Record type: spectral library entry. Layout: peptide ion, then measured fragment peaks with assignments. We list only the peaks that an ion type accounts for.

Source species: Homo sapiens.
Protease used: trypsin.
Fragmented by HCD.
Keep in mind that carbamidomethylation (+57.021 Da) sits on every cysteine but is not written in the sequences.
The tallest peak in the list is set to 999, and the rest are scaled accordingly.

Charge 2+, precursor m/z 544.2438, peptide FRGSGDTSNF
pk 120.081 999 imm(F)
pk 145.060 19 internal GS
pk 161.092 22 internal TS-CO
pk 166.086 316 y1
pk 171.076 39 internal TS-H2O
pk 173.055 21 internal GD
pk 189.087 39 internal TS
pk 202.082 67 internal SN
pk 263.102 109 y2-NH3
pk 280.129 111 y2
pk 287.150 67 b2-NH3
pk 304.176 44 b2
pk 350.134 35 y3-NH3
pk 352.161 61 b7-H2O++
pk 361.166 68 b7++
pk 395.678 75 b8-H2O++
pk 448.230 32 b4
pk 453.190 50 b9-NH3++
pk 462.195 18 y9-NH3++
pk 505.251 56 b5
pk 620.278 499 b6
pk 703.316 115 b7-H2O
pk 721.326 214 b7
pk 780.363 102 a8
pk 790.347 226 b8-H2O
pk 808.358 216 b8
pk 894.407 96 a9
pk 905.377 49 b9-NH3
pk 922.399 270 b9
pk 923.386 430 y9-NH3
Probability correct: 0.99

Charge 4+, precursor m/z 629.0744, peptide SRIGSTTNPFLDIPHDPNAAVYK
pk 110.071 179 imm(H)
pk 120.081 324 imm(F)
pk 129.102 329 y1-H2O
pk 130.086 131 y1-NH3
pk 136.076 235 imm(Y)
pk 147.113 243 y1
pk 201.123 124 internal LD-CO
pk 216.098 90 internal TN
pk 217.133 412 internal PF-CO
pk 229.118 100 internal LD
pk 235.120 166 internal PH
pk 245.128 322 internal PF
pk 310.176 392 y2
pk 343.185 154 b7-H2O++
pk 350.146 177 internal PHD
pk 358.213 122 internal PFL
pk 376.187 222 internal FLD
pk 400.206 88 b8-H2O++
pk 414.246 102 b4
pk 473.238 579 internal PFLD
pk 483.268 88 b5-H2O
pk 501.277 199 b5
pk 507.753 235 y9++
pk 556.279 982 y10++
pk 566.295 614 y15+++
pk 574.333 98 a6
pk 584.314 223 b6-H2O
pk 586.324 213 internal PFLDI
pk 602.326 371 b6
pk 612.823 190 y11++
pk 670.334 188 y12++
pk 675.380 133 a7
pk 685.364 528 b7-H2O
pk 703.379 403 b7
pk 726.876 437 y13++
pk 762.413 760 y7
pk 789.419 188 a8
pk 800.407 365 y14++
pk 817.414 999 b8
pk 848.937 522 y15++
pk 877.439 290 y8
pk 1014.503 121 y9
pk 1111.551 888 y10
Probability correct: 0.99

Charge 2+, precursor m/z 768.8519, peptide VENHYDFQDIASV
pk 101.071 180 imm(Q)
pk 102.055 161 imm(E)
pk 110.071 441 imm(H)
pk 118.086 174 y1
pk 120.081 263 imm(F)
pk 131.081 94 internal AS-CO
pk 136.076 260 imm(Y)
pk 157.133 91 internal IA-CO
pk 159.076 294 internal AS
pk 185.128 105 internal IA
pk 187.107 109 y2-H2O
pk 201.124 259 a2
pk 205.118 615 y2
pk 216.098 85 internal EN-CO
pk 226.082 81 internal EN-H2O
pk 229.118 184 b2
pk 244.093 220 internal EN
pk 258.144 170 y3-H2O
pk 276.155 127 y3
pk 452.224 82 a4
pk 480.219 116 b4
pk 517.222 96 b8++
pk 566.224 107 b9-NH3++
pk 574.735 602 b9++
pk 643.282 130 b5
pk 758.307 229 b6
pk 1033.446 160 b8
pk 1148.461 999 b9
pk 1261.548 176 b10
Probability correct: 0.99

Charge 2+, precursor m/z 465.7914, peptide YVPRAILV
pk 118.086 99 y1
pk 136.075 664 imm(Y)
pk 231.170 50 y2
pk 235.143 681 a2
pk 254.161 32 internal PR
pk 263.138 90 b2
pk 325.196 12 internal PRA
pk 334.725 26 y6++
pk 438.281 97 internal PRAI
pk 551.365 125 internal PRAIL
pk 587.327 24 b5
pk 651.419 18 y6-NH3
pk 668.444 999 y6
pk 672.419 42 a6
pk 700.412 81 b6
pk 767.513 21 y7
pk 785.502 41 a7
pk 813.497 64 b7
Probability correct: 0.95

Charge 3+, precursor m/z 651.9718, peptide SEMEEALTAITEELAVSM
pk 102.055 135 imm(E)
pk 104.053 189 imm(M)
pk 143.118 56 internal AV-CO
pk 150.058 767 y1
pk 159.113 73 internal VS-CO
pk 171.113 53 internal AV
pk 187.108 104 internal VS
pk 189.087 217 a2
pk 197.129 60 internal LT-H2O
pk 213.087 61 internal TE-H2O
pk 215.140 134 internal LT
pk 217.082 322 b2
pk 219.080 59 y2-H2O
pk 231.097 108 internal TE
pk 237.090 999 y2
pk 259.092 83 internal EE
pk 261.090 99 internal EM
pk 348.123 65 b3
pk 360.140 156 internal TEE
pk 443.213 65 internal EEAL
pk 473.222 91 internal ITEE
pk 659.234 102 b6-H2O
pk 677.243 138 b6
pk 790.327 70 b7
pk 873.366 87 b8-H2O
pk 891.371 66 b8
pk 944.401 132 b9-H2O
pk 962.408 74 b9
pk 1075.497 57 b10
Probability correct: 0.99